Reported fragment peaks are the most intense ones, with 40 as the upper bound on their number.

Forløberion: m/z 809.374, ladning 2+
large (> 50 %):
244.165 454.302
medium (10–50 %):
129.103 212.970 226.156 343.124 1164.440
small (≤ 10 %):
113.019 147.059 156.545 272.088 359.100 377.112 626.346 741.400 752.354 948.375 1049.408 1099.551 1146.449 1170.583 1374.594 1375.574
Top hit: N(+0.98)SC(+71.04)AADDKATDPLPK (highly likely)
Modified residues: deamidation on N1 and propionamide on C3
Calculated mass: 1616.7352 Da
Explained intensity: 81%
Bonds covered: 8 of 14
Protein match: Glycine amidinotransferase, mitochondrial (GATM, Q2HJ74)
Neutral mass: 1616.733 Da
Peak identities: 244.165 [y2]; 454.302 [y4]; 1164.440 [b11]; 226.156 [y2-H2O]; 129.103 [y1-H2O]; 1170.583 [y11]; 1374.594 [b13]; 1099.551 [y10]; 359.100 [b3-H2O]; 741.400 [y7]; 1049.408 [b10]; 948.375 [b9]; 1146.449 [b11-H2O]; 377.112 [b3]

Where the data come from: Biological source: Bos taurus. Sample details: strain: German Holstein; material: kidney cortex and medulla; medium: total mixed ration, 15% crude protein. Protease for the digest: trypsin. The instrument used was Q Exactive HF.